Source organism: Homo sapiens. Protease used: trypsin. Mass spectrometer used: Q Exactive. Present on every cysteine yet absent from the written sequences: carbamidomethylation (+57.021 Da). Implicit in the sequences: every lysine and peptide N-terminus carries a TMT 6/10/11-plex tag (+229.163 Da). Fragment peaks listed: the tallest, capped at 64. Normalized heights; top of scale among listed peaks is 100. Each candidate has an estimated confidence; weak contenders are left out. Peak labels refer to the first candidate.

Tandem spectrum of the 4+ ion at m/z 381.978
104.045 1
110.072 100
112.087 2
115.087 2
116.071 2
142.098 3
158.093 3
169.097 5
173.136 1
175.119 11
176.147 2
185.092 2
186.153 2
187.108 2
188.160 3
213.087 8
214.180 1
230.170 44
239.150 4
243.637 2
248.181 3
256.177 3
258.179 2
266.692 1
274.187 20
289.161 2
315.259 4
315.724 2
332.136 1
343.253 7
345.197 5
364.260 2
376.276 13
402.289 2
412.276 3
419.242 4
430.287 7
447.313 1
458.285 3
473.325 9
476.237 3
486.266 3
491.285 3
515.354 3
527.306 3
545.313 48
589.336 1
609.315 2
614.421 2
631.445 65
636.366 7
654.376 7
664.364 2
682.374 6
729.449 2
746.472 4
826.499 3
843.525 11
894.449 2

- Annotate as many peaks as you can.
  imm(H) 110.072
imm(R-NH3) 112.087
int PD-CO 185.092
int PD 213.087
intact tag 230.170
int VR 256.177
y(2)-NH3++ 258.179
y(2)++ 266.692
a(1) 315.259
b(1) 343.253
y(1) 376.276
a(2) 402.289
b(2)-H2O 412.276
b(2) 430.287
y(2)-NH3 515.354
b(3)-H2O 527.306
b(3) 545.313
y(3)-NH3 614.421
y(3) 631.445
a(4) 654.376
b(4)-H2O 664.364
b(4) 682.374
y(4)-NH3 729.449
y(4) 746.472
y(5)-NH3 826.499
y(5) 843.525
b(6) 894.449

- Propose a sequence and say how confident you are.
  1. LSDHPDVRK (confident, 99%)

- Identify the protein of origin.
  Cytosolic 10-formyltetrahydrofolate dehydrogenase (ALDH1L1, O75891), residues 637 to 645.